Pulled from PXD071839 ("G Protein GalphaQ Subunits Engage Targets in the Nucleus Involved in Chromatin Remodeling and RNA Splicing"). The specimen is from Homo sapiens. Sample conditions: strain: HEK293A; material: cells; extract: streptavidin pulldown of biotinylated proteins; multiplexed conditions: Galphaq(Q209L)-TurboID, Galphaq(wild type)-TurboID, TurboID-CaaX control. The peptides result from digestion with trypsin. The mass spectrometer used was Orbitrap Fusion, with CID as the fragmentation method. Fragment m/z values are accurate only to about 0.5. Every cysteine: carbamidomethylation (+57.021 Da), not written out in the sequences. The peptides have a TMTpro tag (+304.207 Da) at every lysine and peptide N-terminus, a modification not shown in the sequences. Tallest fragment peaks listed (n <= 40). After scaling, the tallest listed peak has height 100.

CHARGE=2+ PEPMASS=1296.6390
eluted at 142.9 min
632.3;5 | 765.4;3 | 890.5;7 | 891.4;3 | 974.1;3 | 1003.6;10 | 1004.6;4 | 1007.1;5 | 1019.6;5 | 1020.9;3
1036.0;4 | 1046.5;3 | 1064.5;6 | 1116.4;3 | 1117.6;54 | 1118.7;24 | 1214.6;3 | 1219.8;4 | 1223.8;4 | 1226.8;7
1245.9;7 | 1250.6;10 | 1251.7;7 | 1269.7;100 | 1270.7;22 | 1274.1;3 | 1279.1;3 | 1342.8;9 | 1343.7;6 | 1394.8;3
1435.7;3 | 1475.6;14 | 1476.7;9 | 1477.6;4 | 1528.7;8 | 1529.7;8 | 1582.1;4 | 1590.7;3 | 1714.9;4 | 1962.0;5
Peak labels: 1064.5 (y9) | 1250.6 (y10) | 1475.6 (y12) | 632.3 (b3) | 890.5 (b5) | 1003.6 (b6) | 1117.6 (b7) | 1214.6 (b8) | 1342.8 (b9) | 1528.7 (b10) | 1714.9 (b12) | 1046.5 (y9-18) | 1962.0 (b14-17) | 891.4 (b5 iso1) | 1004.6 (b6 iso1) | 1118.7 (b7 iso1) | 1251.7 (y10 iso1) | 1343.7 (b9 iso1) | 1476.7 (y12 iso1) | 1529.7 (b10 iso1)
Possible identities:
1. VIDEELNPQWGETYEVMVH	0.99
Modified residues: only the fixed ones | Chemical formula: C110[13C]7H175N25[15N]2O37S | Mass error: +3.7 ppm | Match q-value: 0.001 | Source protein: Extended synaptotagmin-1 (ESYT1, Q9BSJ8) | Precursor neutral mass: 2591.263 Da | Termini: one end was not made by the enzyme | Order taken from the database: V1-D3, G11-E12, T13-H19